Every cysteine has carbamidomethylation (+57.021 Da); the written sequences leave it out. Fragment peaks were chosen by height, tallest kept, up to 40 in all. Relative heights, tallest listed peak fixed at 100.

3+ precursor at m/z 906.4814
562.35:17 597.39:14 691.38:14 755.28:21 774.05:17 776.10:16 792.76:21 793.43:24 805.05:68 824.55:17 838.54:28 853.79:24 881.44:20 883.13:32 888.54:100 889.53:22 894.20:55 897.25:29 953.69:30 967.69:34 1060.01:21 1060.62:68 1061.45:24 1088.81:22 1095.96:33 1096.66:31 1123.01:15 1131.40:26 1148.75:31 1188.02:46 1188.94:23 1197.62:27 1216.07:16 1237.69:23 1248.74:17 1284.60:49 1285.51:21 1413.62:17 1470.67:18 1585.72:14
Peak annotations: y9 (953.69); y15(2+) (774.05); b12(2+) (755.28); b13(2+) (805.05); b15(2+) (883.13); b20(2+) (1148.75); b21-H2O(2+) (1188.02); y16(2+) or b14-H2O(2+) (824.55)
Interpretation: HR[Label:13C(6)15N(4)]ETYEIMTPQLVGVSTTELPLGK[Label:13C(6)15N(2)] - high
Chemical formula: C107[13C]12H195N25[15N]6O38S | Theoretical neutral mass: 2716.4225 Da | Error: -0.0 ppm | Bond coverage: 5 of 23 | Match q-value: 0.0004 | Protein match: 2-isopropylmalate synthase (leuA, A6QIQ3) | Position in protein: 307-330 | Precursor neutral mass: 2716.422 Da

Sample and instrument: The sample material stems from Staphylococcus aureus subsp. aureus str. Newman. Sample details: strain: Newman; material: cells; medium: chemically defined medium without methionine; treatment: methionine addition after methionine deprivation; dose: 10 mM methionine. The proteins underwent trypsin digestion. MS2 resolution: low (0.5 m/z tolerance).